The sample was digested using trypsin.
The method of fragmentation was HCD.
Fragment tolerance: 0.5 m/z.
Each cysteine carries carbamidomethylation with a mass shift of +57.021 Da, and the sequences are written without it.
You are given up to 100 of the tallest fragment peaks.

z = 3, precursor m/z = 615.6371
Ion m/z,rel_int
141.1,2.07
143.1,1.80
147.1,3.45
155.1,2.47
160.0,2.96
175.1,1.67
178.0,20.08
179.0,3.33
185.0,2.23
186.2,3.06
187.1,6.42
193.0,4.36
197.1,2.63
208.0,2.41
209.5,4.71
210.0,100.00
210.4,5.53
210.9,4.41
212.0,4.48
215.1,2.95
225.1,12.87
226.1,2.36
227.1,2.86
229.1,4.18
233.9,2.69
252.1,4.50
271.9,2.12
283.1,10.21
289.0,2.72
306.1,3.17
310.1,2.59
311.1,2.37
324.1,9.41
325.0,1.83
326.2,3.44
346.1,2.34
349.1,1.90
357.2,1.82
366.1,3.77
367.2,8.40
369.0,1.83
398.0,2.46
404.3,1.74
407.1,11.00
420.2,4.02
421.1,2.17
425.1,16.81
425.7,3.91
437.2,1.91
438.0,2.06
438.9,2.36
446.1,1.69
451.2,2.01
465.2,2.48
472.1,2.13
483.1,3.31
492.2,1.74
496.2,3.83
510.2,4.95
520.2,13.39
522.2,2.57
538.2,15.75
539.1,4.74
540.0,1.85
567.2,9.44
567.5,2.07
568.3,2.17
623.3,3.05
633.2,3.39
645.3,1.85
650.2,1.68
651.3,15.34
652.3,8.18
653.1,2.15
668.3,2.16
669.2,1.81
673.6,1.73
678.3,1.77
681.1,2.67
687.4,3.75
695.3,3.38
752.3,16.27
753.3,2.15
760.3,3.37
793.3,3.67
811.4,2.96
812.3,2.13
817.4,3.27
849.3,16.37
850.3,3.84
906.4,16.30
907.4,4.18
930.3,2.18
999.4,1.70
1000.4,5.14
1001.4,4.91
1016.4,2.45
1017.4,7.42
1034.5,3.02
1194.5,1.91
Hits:
- SHVTLLCQGPGQAEGYK (0.99)
PTMs: only the fixed ones | Elemental formula: C79H125N23O26S | Mass error: +0.4 ppm | Cleavages seen: 14 of 16 | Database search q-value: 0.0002 | Precursor neutral mass: 1843.889 Da
Annotation: y1 147.1 | y2 310.1 | y3 367.2 | y4 496.2 | y5 567.2 | y6 695.3 | y7 752.3 | y8 849.3 | y9 906.4 | y10 1034.5 | y11 1194.5 | b2 225.1 | b3 324.1 | b5 538.2 | b6 651.3 | b7 811.4 | b3-H2O 306.1 | b4-H2O 407.1 | b5-H2O 520.2 | b7-H2O 793.3 | a2 197.1 | b4 or y8^2 425.1 | b5 isotope 539.1 | b6 isotope 652.3 | y7 isotope 753.3 | y8 isotope 850.3 | y9 isotope 907.4